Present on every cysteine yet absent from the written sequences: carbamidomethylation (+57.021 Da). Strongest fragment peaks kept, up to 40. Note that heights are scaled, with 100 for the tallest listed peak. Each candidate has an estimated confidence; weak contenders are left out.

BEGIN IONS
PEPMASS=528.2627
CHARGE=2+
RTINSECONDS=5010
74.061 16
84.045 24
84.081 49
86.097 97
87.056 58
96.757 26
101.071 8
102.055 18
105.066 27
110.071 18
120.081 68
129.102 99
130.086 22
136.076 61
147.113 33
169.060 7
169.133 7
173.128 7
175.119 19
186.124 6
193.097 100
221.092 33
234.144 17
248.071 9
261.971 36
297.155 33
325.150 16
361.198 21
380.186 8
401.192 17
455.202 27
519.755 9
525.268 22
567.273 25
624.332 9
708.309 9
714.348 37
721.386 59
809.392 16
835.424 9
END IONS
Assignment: GYNPVTNYK [0.99]
Modified residues: none
Calculated mass: 1054.5084 Da
Share of listed intensity explained: 51%
Bond coverage: 5 of 8
Source protein: Carboxylesterase type B domain-containing protein (TRIADDRAFT_64430, B3SES9)
Precursor neutral mass: 1054.511 Da
Annotation: 74.061 immonium T | 84.081 immonium K-NH3 | 87.056 immonium N | 129.102 y(1)-H2O | 130.086 y(1)-NH3 | 136.076 immonium Y | 147.113 y(1) | 193.097 a(2) | 221.092 b(2) | 361.198 y(6)++ | 519.755 prec-NH3++ | 525.268 y(4) | 624.332 y(5) | 721.386 y(6) | 835.424 y(7)

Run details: The biological material was derived from Trichoplax sp. H2. Proteins were cut into peptides with trypsin. Measured on Q Exactive (HCD).